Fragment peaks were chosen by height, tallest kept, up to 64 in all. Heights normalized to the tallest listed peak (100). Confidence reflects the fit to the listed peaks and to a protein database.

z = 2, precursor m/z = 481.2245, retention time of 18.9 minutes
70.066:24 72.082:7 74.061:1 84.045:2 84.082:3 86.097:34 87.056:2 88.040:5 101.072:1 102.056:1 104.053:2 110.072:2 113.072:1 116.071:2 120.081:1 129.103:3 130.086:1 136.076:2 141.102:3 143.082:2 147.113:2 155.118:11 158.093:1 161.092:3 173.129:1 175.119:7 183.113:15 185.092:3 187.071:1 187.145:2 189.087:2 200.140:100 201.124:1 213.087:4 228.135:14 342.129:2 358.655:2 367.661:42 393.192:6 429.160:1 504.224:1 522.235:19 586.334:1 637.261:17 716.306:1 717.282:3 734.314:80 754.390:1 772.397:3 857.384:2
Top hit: NLPDESMR
Conf.: 99%
Elemental formula: C38H64N12O15S | Theoretical neutral mass: 960.4335 Da | Mass error: +1.0 ppm | Matched intensity: 83% | Cleavages seen: 5 of 7 | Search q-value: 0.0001 | Neutral mass: 960.434 Da
Interpreted peaks: 70.066 (immonium P) | 84.045 (immonium E-H2O) | 86.097 (immonium L/I) | 87.056 (a1) | 88.040 (immonium D) | 102.056 (immonium E) | 104.053 (immonium M) | 158.093 (y1-NH3) | 175.119 (y1) | 185.092 (internal PD-CO) | 200.140 (a2) | 213.087 (internal PD) | 228.135 (b2) | 342.129 (internal PDE) | 358.655 (y6-H2O 2+) | 367.661 (y6 2+) | 393.192 (y3) | 429.160 (internal PDES) | 504.224 (y4-H2O) | 522.235 (y4) | 637.261 (y5) | 716.306 (y6-H2O) | 717.282 (y6-NH3) | 734.314 (y6)

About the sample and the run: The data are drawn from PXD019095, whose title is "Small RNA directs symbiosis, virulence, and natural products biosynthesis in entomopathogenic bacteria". The sample derives from Photorhabdus laumondii. The enzyme used for digestion was trypsin. Acquisition was done on Q Exactive.